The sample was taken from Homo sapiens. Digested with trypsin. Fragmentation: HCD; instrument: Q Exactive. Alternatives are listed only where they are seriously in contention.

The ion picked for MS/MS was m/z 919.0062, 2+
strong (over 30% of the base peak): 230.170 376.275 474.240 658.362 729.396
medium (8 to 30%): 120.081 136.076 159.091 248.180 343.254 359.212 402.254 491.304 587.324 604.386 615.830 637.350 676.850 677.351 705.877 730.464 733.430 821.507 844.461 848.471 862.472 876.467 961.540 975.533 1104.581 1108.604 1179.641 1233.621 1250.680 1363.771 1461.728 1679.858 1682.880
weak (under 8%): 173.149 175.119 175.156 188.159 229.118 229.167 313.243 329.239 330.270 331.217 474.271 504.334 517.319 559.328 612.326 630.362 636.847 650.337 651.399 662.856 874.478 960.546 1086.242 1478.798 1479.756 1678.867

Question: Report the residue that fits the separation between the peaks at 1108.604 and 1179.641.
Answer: The residue mass of alanine (A) is 71.037, which matches the gap of 71.037.

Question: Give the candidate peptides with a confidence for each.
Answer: {"(+229.16)-EDLAAFVEELDK(+229.16)": "99%"}

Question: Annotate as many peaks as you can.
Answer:
* 120.081 = Imm-F
* 229.118 = int DL
* 230.170 = whole tag
* 331.217 = a1
* 359.212 = b1
* 376.275 = y1
* 474.240 = b2
* 474.271 = y2-NH3
* 491.304 = y2
* 559.328 = a3
* 587.324 = b3
* 604.386 = y3
* 630.362 = a4
* 658.362 = b4
* 729.396 = b5
* 733.430 = y4
* 844.461 = y5-H2O
* 848.471 = a6
* 862.472 = y5
* 876.467 = b6
* 961.540 = y6
* 975.533 = b7
* 1104.581 = b8
* 1108.604 = y7
* 1179.641 = y8
* 1233.621 = b9
* 1250.680 = y9
* 1363.771 = y10
* 1461.728 = b11
* 1478.798 = y11